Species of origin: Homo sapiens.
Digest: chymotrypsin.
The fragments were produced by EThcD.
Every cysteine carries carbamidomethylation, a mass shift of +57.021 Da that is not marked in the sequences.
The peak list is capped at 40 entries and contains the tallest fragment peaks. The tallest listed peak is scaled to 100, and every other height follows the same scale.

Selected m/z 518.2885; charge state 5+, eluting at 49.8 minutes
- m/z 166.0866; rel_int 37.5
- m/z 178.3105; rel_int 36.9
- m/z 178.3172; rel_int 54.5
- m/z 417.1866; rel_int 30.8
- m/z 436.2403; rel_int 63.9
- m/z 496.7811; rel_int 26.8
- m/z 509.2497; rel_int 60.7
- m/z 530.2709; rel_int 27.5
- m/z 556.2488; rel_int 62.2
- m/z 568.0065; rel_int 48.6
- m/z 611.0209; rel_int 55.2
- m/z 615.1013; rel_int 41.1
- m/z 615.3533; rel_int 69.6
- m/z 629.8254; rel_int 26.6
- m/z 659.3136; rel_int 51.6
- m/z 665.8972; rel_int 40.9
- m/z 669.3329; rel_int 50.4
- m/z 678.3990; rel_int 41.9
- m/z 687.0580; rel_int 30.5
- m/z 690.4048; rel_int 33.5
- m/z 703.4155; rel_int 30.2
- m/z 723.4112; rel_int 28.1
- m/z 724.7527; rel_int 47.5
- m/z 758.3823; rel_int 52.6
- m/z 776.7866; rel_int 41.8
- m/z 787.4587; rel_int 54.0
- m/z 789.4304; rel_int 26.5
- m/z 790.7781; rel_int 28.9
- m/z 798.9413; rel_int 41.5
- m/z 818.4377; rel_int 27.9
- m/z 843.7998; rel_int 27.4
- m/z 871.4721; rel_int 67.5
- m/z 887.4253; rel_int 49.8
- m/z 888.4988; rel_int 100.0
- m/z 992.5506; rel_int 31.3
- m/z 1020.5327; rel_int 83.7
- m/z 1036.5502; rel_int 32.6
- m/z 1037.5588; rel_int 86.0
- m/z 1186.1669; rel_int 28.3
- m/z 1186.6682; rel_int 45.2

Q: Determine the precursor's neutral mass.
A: Neutral mass = 5 × (m/z − 1.00728) = 2586.406 Da.

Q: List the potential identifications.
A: NSEAHLLPILPKDKKEVEIREE, 99%

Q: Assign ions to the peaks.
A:
417.19	z3
530.27	z4
659.31	z5
758.38	z6
887.43	z7
629.83	z10++
798.94	z13++
678.40	z17+++
790.78	z20+++
556.25	c5
669.33	c6
992.55	c9
496.78	c9++
665.90	c12++
723.41	c13++
787.46	c14++
568.01	c15+++
611.02	c16+++
687.06	c18+++
724.75	c19+++
776.79	c20+++